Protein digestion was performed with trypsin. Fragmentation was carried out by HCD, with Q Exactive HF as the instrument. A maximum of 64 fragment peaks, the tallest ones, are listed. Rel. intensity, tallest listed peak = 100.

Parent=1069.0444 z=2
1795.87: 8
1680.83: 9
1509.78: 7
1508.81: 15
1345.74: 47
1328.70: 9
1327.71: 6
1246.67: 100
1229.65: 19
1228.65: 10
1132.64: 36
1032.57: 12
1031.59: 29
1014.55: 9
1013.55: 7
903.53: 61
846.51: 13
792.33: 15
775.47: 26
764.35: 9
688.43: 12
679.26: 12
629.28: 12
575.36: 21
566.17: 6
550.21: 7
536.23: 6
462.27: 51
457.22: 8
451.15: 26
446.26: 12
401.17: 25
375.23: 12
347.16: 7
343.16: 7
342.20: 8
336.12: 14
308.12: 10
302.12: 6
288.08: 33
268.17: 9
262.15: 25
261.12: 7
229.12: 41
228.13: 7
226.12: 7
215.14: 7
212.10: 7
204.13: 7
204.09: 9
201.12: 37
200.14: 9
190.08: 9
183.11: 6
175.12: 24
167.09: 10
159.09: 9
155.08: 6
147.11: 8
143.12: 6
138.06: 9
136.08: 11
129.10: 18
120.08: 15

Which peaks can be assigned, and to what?
175.12: y1, 262.15: y2, 375.23: y3, 462.27: y4, 575.36: y5, 688.43: y6, 775.47: y7, 846.51: y8, 903.53: y9, 1031.59: y10, 1132.64: y11, 1246.67: y12, 1345.74: y13, 1508.81: y14, 629.28: b6, 1014.55: y10-NH3, 1229.65: y12-NH3, 183.11: int(SL-H2O), 201.12: int(SL), 229.12: int(DL), 342.20: int(DLL), 136.08: imm(Y)

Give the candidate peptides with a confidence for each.
1. GDLLDDYVNTQGASLLSLSR (0.98)

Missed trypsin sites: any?
The peptide contains none.

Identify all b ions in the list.
b6.

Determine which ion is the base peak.
The peak at m/z 1246.67 is the ion y12, which here means the last 12 residues (NTQGASLLSLSR), charge 1+.